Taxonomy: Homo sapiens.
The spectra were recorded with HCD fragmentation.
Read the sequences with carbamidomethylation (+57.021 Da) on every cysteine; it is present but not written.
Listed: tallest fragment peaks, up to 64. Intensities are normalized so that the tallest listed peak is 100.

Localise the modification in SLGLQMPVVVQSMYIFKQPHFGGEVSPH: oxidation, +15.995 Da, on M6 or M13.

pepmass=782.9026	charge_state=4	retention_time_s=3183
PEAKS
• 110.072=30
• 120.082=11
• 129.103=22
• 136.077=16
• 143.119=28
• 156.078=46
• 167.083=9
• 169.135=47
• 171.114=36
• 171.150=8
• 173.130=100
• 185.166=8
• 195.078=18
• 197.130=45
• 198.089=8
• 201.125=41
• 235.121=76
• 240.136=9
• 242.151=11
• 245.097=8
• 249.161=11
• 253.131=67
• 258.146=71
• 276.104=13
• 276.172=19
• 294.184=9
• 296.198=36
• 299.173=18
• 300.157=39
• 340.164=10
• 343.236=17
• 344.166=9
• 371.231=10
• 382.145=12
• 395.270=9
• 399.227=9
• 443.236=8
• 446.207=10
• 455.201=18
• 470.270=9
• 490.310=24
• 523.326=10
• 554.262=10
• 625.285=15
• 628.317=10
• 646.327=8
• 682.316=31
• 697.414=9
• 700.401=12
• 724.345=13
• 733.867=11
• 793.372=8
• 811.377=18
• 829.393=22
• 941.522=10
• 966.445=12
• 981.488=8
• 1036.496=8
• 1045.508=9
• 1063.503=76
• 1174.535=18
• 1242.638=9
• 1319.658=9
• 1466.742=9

The modification sits at M6, so the peptide is SLGLQM[+15.9949]PVVVQSMYIFKQPHFGGEVSPH. ion(s): b6 at 646.327 and b9 at 941.522 | fits: M6 | does not fit: M13.

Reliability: confident, 99%
Fragment matches: 110.072 immonium H, 120.082 immonium F, 136.077 immonium Y, 143.119 int(LG-28), 156.078 y1, 169.135 int(PV-28), 171.114 int(LG), 173.130 a2, 197.130 int(PV), 201.125 b2, 235.121 y2-18, 240.136 b3-18, 242.151 int(LQ), 245.097 int(M[+15.9949]P), 253.131 y2, 258.146 b3, 276.104 int(QM[+15.9949]), 276.172 int(FK), 296.198 int(PVV), 299.173 int(GLQ), 340.164 y3, 343.236 a4, 344.166 int(M[+15.9949]PV), 371.231 b4, 382.145 int(SMY), 395.270 int(PVVV), 443.236 int(M[+15.9949]PVV), 446.207 int(GLQM[+15.9949]), 523.326 int(PVVVQ), 628.317 b6-18, 646.327 b6, 682.316 y7, 733.867 y13^2, 811.377 y8-18, 829.393 y8, 941.522 b9, 966.445 y9, 1036.496 y18-17^2, 1063.503 y10, 1174.535 y11-17, 1319.658 y12